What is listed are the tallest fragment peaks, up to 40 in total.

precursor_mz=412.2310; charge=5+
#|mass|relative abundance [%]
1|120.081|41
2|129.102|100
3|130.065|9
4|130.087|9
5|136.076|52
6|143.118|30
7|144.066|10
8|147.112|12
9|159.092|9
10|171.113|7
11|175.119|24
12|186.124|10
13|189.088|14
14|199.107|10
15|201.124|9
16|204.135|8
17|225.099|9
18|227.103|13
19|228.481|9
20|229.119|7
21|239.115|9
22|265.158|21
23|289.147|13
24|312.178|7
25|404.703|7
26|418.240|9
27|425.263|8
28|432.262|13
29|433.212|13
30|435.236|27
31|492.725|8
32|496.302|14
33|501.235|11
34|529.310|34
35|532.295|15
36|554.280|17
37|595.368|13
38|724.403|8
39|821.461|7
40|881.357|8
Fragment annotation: 175.119 (y1 +R), 432.262 (y4 +GLS), 529.310 (y5 +P), 265.158 (y5++), 227.103 (b2-NH3), 433.212 (b7-NH3++), 554.280 (b9-NH3++), 136.076 (Y immonium)
Best match: KDNRRPDLEIYKPGLSR
Match confidence: 0.60
Observed mass: 2056.119 Da
Likely interfering peptide: DTGKTPVEPEVAIHR (4+, m/z 412.97): 312.178 (y2), 425.263 (y3), 496.302 (y4), 595.368 (y5), 821.461 (y7)

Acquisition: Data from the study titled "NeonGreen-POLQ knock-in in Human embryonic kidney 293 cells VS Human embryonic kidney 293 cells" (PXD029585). The sample analysed here came from Homo sapiens. Experimental condition: strain: HEK-293T; material: nuclear extract; extract: mNeonGreen-Trap immunoprecipitation. Proteins were digested with trypsin. Acquisition: HCD on Orbitrap Exploris 480.